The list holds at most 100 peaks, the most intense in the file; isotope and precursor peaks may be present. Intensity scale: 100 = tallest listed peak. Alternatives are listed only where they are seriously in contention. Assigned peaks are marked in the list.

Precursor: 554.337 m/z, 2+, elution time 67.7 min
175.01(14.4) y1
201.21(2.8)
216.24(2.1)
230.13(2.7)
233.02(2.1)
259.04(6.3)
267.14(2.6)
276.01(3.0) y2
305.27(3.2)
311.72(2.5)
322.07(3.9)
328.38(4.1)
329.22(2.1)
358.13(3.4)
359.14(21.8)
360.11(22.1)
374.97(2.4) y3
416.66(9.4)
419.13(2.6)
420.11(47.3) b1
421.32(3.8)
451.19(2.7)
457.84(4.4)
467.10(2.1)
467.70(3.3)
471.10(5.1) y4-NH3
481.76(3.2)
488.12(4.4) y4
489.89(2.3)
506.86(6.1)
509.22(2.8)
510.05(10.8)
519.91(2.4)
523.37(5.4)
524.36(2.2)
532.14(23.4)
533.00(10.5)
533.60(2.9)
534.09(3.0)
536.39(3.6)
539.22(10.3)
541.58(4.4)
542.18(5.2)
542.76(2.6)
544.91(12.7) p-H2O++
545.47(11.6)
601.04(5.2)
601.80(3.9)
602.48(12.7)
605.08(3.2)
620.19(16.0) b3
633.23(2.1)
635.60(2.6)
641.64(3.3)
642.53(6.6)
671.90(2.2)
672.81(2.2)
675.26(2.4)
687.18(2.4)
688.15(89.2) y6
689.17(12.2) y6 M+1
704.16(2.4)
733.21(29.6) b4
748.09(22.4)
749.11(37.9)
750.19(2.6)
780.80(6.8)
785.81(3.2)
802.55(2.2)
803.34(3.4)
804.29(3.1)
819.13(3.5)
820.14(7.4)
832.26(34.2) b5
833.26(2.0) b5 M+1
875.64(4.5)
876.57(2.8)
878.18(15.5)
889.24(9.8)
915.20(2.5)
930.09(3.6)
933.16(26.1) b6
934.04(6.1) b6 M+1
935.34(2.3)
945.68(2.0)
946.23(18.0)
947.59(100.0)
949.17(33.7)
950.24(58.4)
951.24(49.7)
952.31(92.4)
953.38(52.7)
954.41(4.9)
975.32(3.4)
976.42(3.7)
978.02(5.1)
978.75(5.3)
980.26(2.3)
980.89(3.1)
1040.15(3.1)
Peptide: (tmtpro)-DSILVTR
Chance of being right: 99%
Other contenders: none
Monoisotopic mass: 1106.6620 Da
Share of listed intensity explained: 26%
Cleavages seen: 5 of 6
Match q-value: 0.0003
Precursor neutral mass: 1106.659 Da

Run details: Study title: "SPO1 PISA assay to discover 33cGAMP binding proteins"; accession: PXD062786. The sample was prepared from Bacillus phage SPO1. Conditions of this sample: material: phage-infected cell lysate; extract: soluble protein after heat treatment (PISA); multiplexed conditions: buffer control, 3′3′-cGAMP 200 µM, 3′3′-cGG 200 µM; heat gradient 48–58 °C. The protein sample was treated with trypsin for digestion. The mass spectrometer used was Orbitrap Eclipse, with CID as the fragmentation method. Fragment m/z values are accurate only to about 0.5.